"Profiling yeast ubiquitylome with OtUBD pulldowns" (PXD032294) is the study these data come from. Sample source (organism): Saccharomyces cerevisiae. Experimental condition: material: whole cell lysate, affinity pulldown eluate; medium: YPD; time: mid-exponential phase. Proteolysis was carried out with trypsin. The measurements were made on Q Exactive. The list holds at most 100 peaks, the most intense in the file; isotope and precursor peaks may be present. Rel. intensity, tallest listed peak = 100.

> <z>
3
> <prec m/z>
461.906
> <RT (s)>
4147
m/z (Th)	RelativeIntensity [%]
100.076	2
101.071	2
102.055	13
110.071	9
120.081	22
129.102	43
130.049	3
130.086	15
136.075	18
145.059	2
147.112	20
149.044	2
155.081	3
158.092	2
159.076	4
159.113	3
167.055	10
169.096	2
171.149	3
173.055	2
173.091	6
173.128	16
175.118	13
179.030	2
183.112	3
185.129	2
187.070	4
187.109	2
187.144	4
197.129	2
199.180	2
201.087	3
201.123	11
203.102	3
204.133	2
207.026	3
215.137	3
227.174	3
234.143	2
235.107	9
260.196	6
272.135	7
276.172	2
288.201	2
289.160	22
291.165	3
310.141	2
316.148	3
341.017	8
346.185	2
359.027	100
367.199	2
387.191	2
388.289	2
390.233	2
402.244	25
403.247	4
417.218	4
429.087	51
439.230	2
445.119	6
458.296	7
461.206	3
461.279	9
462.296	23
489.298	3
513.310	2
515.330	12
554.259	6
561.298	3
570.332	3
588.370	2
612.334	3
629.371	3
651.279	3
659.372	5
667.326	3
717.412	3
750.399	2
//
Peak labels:
ion	m/z
y1 +R	175.118
y2 +N	289.160
y3 +I	402.244
y4 +L	515.330
y5 +N	629.371
b2 +KF	276.172
b3 +Y	439.230
b4 +D	554.259
y1-NH3	158.092
y2-NH3	272.135
b5-NH3	651.279
Imm-F	120.081
Imm-Y	136.075
y3 iso1	403.247
Sequence: KFYDNSNLINR - 99%
PTMs: none | Monoisotopic mass: 1382.6943 Da | Intensity explained: 23% | Bonds covered: 8 of 10